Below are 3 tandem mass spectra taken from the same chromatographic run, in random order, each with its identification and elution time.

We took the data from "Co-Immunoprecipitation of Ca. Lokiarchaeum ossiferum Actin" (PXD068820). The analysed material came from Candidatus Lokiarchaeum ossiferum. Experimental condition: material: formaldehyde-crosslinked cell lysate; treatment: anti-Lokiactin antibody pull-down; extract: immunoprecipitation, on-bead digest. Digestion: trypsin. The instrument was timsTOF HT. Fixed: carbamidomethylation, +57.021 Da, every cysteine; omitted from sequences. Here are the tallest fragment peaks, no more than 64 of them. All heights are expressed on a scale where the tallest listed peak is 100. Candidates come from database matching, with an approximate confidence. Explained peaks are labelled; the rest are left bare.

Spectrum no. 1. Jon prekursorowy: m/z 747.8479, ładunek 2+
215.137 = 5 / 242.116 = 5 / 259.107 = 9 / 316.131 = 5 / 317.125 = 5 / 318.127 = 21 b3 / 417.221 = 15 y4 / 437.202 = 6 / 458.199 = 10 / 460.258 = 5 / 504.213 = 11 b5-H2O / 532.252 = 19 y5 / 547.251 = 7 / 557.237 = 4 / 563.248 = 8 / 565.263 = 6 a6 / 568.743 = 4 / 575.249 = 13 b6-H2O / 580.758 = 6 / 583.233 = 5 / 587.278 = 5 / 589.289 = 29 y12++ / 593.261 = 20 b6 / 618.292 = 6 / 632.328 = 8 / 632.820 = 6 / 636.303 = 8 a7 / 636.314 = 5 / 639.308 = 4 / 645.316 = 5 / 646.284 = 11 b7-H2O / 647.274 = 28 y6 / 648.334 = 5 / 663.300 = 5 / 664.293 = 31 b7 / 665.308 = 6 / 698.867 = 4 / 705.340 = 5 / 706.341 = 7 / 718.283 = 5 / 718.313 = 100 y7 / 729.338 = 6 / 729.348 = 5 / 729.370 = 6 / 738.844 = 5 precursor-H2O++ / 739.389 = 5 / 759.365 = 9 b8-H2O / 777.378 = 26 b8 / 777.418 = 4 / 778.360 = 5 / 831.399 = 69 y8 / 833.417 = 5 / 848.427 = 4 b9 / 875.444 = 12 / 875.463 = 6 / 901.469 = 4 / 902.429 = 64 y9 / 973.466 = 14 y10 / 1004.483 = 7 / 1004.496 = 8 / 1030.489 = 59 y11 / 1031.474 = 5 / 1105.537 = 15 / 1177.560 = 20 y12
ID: TSEFGAAIADN(deam)GQGR 98%
Eluted at 31.6 min

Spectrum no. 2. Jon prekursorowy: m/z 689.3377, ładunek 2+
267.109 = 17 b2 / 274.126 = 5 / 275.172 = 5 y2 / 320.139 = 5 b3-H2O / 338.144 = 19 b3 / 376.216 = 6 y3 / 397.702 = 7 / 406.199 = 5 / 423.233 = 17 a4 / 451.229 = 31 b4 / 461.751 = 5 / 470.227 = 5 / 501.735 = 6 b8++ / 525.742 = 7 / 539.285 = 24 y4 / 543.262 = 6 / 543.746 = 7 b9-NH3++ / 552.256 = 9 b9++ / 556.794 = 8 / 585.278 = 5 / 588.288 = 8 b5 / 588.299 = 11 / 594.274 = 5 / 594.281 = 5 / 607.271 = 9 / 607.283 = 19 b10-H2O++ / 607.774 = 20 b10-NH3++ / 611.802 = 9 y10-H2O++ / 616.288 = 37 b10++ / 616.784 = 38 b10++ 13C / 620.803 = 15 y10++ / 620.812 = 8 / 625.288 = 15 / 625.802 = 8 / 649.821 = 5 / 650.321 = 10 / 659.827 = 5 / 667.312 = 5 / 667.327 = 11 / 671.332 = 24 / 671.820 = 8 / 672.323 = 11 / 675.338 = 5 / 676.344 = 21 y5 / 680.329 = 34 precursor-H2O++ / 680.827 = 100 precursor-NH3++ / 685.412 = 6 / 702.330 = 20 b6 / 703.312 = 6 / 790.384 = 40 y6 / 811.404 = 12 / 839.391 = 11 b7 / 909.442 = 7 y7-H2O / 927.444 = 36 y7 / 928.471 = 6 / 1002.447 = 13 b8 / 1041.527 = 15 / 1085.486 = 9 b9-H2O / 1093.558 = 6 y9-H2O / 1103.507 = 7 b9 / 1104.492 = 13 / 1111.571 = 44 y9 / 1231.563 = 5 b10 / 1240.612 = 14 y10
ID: HEALHNHYTQK 99%
Eluted at 11.1 min

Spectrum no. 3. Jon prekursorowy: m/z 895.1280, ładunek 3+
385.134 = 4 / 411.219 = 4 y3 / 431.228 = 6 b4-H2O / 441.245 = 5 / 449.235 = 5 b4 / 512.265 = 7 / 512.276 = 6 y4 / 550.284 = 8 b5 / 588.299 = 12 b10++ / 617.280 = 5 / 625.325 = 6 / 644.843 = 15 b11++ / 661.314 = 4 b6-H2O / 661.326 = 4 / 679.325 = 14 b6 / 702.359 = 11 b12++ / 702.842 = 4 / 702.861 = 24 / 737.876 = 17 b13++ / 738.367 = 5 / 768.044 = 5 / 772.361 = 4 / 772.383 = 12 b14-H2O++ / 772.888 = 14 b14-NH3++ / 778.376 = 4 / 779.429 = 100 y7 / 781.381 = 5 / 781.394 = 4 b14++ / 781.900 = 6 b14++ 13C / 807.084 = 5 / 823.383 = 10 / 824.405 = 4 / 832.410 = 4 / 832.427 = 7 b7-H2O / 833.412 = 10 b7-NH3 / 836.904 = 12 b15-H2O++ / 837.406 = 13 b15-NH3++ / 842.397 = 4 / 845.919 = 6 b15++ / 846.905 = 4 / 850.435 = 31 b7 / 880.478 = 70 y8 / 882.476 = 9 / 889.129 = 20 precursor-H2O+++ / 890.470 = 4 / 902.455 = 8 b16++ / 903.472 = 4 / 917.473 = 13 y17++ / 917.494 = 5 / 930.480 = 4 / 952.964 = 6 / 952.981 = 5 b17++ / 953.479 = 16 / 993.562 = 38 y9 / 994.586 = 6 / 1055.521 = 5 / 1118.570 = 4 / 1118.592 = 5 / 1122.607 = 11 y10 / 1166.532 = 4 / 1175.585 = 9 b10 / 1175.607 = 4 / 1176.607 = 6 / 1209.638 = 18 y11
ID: TFTVTEK(carb)PEVIDASELTPAVTTYK 90%
Eluted at 55.1 min